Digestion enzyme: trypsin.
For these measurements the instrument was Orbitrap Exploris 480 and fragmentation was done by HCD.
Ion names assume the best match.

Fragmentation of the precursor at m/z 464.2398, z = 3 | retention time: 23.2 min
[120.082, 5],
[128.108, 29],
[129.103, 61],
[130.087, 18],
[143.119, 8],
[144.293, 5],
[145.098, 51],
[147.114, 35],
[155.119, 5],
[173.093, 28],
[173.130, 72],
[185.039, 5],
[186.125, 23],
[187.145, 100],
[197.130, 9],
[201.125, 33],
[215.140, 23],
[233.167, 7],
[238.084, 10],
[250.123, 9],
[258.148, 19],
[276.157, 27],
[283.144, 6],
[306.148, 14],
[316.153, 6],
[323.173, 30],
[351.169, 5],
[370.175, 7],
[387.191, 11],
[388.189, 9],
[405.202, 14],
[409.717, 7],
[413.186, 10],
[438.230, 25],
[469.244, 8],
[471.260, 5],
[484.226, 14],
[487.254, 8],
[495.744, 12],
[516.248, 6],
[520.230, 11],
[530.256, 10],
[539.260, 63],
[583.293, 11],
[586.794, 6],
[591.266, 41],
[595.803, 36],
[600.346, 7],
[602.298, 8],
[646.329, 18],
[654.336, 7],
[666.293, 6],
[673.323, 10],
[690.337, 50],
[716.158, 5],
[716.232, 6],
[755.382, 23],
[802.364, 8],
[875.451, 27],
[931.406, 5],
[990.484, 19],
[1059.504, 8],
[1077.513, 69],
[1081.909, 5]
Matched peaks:
m/z 147.114: y1 +K
m/z 276.157: y2 +E
m/z 405.202: y3 +E
m/z 520.230: y4 +D
m/z 591.266: y5 +A
m/z 690.337: y6 +V
m/z 409.717: y7(2+) +K
m/z 875.451: y8 +G
m/z 438.230: y8(2+)
m/z 990.484: y9 +D
m/z 495.744: y9(2+)
m/z 1077.513: y10 +S
m/z 539.260: y10(2+)
m/z 595.803: y11(2+) +I
m/z 646.329: y12(2+) +T
m/z 201.125: b2 +VT
m/z 129.103: y1-18
m/z 130.087: y1-17
m/z 258.148: y2-18
m/z 387.191: y3-18
m/z 1059.504: y10-18
m/z 530.256: y10-18(2+)
m/z 586.794: y11-18(2+)
m/z 173.130: a2
m/z 186.125: internal-GK
m/z 187.145: internal-TI-28
m/z 197.130: internal-TI-18
m/z 215.140: internal-TI
m/z 316.153: internal-ISD
Hits:
#1 VTISDGKVADEEK 99%
Molecular formula: C58H99N15O24
Theoretical neutral mass: 1389.6987 Da
Precursor error: -0.8 ppm
Intensity explained: 69%
Backbone bonds with an ion: 12 of 12
Precursor neutral mass: 1389.698 Da